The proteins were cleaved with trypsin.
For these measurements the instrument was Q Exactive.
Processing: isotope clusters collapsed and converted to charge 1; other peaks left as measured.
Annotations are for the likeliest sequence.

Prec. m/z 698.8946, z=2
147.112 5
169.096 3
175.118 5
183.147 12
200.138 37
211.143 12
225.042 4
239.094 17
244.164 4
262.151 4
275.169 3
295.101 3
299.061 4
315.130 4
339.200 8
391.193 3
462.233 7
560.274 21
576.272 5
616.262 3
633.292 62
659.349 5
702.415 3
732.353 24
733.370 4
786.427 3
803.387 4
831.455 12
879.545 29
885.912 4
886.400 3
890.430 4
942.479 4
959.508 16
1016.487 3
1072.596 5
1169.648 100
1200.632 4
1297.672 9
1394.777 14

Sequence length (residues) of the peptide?
Peptide length = 12 residues.

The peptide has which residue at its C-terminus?
Lysine (K)

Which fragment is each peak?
{"1169.648": "y10", "200.138": "a2", "959.508": "y8", "831.455": "y7", "339.200": "internal PLQ", "1072.596": "y9", "147.112": "y1", "942.479": "y8-NH3", "275.169": "y2", "702.415": "y6"}

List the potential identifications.
NLPLQENVTIQK - 0.99

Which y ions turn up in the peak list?
y1, y2, y6, y7, y8, y9 and y10.

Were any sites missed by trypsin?
Missed sites: 0.

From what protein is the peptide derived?
Kinesin-like protein KIF2C (KIF2C, Q99661), residues 79 to 90.

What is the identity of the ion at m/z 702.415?
m/z 702.415 corresponds to y6, i.e. the last 6 residues (NVTIQK), charge 1+.